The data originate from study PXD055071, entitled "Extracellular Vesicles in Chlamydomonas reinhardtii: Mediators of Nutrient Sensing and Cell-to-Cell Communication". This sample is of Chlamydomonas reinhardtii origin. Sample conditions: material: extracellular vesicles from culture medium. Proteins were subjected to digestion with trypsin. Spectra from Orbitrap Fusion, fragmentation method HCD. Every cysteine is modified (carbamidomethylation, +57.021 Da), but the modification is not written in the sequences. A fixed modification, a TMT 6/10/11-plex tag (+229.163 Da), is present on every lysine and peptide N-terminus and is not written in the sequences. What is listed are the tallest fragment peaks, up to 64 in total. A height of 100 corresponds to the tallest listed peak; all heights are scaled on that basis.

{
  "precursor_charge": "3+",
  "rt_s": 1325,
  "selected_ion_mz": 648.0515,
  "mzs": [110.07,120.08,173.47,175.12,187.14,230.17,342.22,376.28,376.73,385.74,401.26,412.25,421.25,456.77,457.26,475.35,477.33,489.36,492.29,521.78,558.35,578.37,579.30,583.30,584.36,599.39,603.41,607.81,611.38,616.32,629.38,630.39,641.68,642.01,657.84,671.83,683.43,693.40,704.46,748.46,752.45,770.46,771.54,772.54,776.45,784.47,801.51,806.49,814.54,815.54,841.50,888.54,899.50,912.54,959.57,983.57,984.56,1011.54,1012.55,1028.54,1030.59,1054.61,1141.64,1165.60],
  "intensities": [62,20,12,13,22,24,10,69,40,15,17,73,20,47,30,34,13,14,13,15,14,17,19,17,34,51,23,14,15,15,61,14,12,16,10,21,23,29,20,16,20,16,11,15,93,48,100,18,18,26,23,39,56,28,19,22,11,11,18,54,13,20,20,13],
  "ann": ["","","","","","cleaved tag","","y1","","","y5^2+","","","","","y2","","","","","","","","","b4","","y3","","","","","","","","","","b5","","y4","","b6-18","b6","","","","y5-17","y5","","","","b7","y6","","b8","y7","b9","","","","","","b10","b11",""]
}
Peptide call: GPSIVSAAAASPTQVK (0.99)
Modifications: only the fixed ones
Precursor error: +1.3 ppm
Intensity explained: 35%
Backbone bonds with an ion: 12 of 15
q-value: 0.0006
Termini: one end was not made by the enzyme